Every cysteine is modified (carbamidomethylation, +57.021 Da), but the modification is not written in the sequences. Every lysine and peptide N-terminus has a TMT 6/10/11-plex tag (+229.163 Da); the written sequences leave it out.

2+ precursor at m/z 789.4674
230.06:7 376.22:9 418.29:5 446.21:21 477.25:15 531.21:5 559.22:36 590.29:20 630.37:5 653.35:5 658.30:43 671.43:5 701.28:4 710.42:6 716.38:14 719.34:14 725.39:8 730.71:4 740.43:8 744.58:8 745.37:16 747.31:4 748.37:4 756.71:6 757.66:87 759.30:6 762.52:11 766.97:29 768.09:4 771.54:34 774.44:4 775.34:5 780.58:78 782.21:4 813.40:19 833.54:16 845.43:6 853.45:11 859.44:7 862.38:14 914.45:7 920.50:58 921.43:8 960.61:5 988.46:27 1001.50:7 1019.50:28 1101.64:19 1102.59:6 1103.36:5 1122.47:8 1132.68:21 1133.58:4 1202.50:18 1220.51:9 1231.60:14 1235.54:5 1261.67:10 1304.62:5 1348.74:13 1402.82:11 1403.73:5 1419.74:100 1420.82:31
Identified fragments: 376.22 [y1], 418.29 [a2], 446.21 [b2], 477.25 [y2], 531.21 [a3], 559.22 [b3], 590.29 [y3], 630.37 [a4], 658.30 [b4], 701.28 [y4-H2O], 719.34 [y4], 745.37 [b5], 780.58 [precursor-H2O^2+], 833.54 [y5], 859.44 [b6], 920.50 [y6], 921.43 [y6 isotope], 988.46 [b7], 1001.50 [y7-H2O], 1019.50 [y7], 1101.64 [b8], 1102.59 [b8 isotope], 1132.68 [y8], 1133.58 [y8 isotope], 1202.50 [b9], 1261.67 [y9]
Likeliest peptide: SELVSNELTK, 0.99
Explained intensity: 48%; Cleavages seen: 9 of 9; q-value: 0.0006; From protein: Protein translocase subunit SecA (secA, Q8X996)

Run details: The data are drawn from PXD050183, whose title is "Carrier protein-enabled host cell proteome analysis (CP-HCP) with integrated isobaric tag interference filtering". The sample was sourced from Escherichia coli. The sample: strain: DH5-alpha; material: cell lysate digest; medium: LB broth. Digestion was done with trypsin. How were the spectra acquired? On Orbitrap Fusion, using CID. Expect fragment mass errors of up to 0.5 m/z.